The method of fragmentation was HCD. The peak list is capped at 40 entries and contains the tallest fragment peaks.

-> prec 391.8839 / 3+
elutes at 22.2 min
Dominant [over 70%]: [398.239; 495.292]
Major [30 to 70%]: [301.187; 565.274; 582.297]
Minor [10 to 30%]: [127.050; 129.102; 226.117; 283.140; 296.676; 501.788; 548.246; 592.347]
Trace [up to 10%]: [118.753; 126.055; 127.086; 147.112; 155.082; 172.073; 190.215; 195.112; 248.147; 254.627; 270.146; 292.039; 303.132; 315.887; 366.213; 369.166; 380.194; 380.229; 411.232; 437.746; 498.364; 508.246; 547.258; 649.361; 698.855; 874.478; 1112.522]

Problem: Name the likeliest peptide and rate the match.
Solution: GNKPQGPPPPGK (prob. 0.99)

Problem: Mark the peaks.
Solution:
398.239	y4
495.292	y5
582.297	b6
301.187	y3
565.274	b6-NH3
129.102	y1-H2O
283.140	b3-NH3
226.117	int(PQ)
501.788	y10 2+
296.676	y6 2+
592.347	y6
649.361	y7
254.627	b5-NH3 2+
195.112	int(PP)
380.194	b4-NH3
172.073	b2
127.086	int(GP-CO)
380.229	y4-H2O
874.478	y9
155.082	int(GP)
248.147	y5 2+
508.246	b5-NH3
147.112	y1
411.232	int(KPQG)
437.746	y9 2+

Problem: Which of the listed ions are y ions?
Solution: y1, y3, y4, y5, y6, y7, y9 and y10.

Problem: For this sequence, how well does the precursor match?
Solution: Compared with the calculated m/z (391.8840), the error amounts to -0.3 ppm.

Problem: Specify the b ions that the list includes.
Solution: b2 and b6.